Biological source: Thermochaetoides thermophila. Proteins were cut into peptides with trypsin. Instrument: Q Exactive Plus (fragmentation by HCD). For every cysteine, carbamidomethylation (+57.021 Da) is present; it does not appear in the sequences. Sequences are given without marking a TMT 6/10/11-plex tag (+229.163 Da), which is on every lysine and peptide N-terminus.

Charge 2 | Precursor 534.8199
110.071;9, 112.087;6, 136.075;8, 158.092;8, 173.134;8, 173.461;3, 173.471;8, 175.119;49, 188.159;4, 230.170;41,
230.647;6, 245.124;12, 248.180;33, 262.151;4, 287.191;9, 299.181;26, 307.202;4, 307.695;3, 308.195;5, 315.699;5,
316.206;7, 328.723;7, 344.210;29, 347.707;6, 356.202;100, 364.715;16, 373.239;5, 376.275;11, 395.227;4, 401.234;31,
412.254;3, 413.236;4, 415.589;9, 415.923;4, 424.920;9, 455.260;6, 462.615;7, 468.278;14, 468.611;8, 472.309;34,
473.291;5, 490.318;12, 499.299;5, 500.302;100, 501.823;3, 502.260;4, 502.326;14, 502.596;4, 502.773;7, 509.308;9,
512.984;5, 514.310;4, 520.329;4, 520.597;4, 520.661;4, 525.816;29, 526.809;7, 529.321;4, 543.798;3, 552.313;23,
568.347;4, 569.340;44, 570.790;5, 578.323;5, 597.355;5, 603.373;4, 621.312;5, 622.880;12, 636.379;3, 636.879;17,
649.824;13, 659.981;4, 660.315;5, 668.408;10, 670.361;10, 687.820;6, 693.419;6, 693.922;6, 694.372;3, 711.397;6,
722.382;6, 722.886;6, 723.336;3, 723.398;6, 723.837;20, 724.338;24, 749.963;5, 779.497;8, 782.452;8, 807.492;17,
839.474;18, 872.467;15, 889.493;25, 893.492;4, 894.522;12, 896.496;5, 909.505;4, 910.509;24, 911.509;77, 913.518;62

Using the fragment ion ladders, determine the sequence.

With m/z 534.8199 and charge 2+, the precursor has a neutral mass of 1067.625 Da.

Beginning at water plus a proton (19.018), read the y ions from the C-terminus:
y1 175.119: +156.101 = R
y2 262.151: +87.032 = S
y(n) 569.340: +307.189 = residues not identified by this step
y(n) 668.408: +99.068 = V
y(n) 782.452: +114.044 = N
The whole peptide (MH+) lies 286.18 above the last y ion, matching G with the terminal +229.16

b series, reading in from the N-terminus, initial value a proton (1.007):
b1 287.191: +286.184 = G with the terminal +229.16
b2 401.234: +114.043 = N
b3 500.302: +99.068 = V
b4 597.355: +97.053 = P
b6 807.492: +210.137 = a gap, perhaps L/I + P
b7 894.522: +87.030 = S
Difference between MH+ less water and the last b ion: 156.10 = R

Together the steps give GNVP<210.137>SR, with each open stretch written as its mass.

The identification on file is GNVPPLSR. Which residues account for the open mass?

PL accounts for the 210.137 gap (calc. 210.137).
Peptide mass: 1067.629 Da (calculated).

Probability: 99%
Explained peaks: 175.119: y1, 262.151: y2, 569.340: y5, 668.408: y6, 782.452: y7, 287.191: b1, 401.234: b2, 500.302: b3, 597.355: b4, 807.492: b6, 894.522: b7, 158.092: y1-NH3, 245.124: y2-NH3, 455.260: y4-NH3, 552.313: y5-NH3, 373.239: a2, 472.309: a3, 779.497: a6, 525.816: precursor-H2O++, 308.195: internal-PPL, 395.227: internal-PPLS, 112.087: Imm-R-NH3, 230.170: intact tag